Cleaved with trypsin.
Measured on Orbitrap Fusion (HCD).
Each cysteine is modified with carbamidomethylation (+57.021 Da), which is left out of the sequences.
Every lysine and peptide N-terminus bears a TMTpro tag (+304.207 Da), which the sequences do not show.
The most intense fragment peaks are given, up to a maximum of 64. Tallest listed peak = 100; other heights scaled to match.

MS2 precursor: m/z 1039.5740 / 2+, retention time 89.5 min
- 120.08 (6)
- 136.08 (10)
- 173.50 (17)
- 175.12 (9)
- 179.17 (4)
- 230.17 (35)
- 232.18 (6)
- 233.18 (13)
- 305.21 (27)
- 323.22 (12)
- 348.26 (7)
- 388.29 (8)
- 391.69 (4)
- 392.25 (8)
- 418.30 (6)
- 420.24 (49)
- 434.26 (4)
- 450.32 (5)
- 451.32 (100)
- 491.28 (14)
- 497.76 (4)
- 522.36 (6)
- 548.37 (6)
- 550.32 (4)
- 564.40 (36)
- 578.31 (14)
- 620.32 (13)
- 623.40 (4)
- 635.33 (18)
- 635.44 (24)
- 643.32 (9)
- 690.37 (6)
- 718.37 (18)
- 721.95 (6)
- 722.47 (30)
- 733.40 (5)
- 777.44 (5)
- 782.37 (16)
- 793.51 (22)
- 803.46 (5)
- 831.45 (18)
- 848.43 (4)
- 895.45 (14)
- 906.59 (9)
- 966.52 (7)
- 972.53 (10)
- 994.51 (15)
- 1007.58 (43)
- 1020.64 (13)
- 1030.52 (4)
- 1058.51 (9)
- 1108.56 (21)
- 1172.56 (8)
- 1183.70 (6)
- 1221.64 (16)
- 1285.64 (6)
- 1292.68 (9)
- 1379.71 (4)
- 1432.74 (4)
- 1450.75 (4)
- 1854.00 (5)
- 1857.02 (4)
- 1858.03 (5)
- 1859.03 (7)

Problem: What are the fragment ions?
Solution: 451.32 y1; 564.40 y2; 635.44 y3; 722.47 y4; 793.51 y5; 906.59 y6; 1020.64 y7; 1183.70 y8; 420.24 b1; 491.28 b2; 578.31 b3; 635.33 b4; 782.37 b5; 895.45 b6; 1058.51 b7; 1172.56 b8; 1285.64 b9; 718.37 b5-CH4SO; 831.45 b6-CH4SO; 994.51 b7-CH4SO; 1108.56 b8-CH4SO; 1221.64 b9-CH4SO; 1292.68 b10-CH4SO; 1379.71 b11-CH4SO; 1450.75 b12-CH4SO; 392.25 a1; 550.32 a3; 1030.52 a7; 1007.58 p-CH4SO 2+; 136.08 immonium Y; 305.21 tag ion

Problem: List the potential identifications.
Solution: DASGM[+15.9949]LYNLASAIK
Estimated confidence: confident

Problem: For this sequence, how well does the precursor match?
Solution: The error is -1.9 ppm, given a calculated m/z of 1039.5760.

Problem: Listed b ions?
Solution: b1, b2, b3, b4, b5, b6, b7, b8 and b9.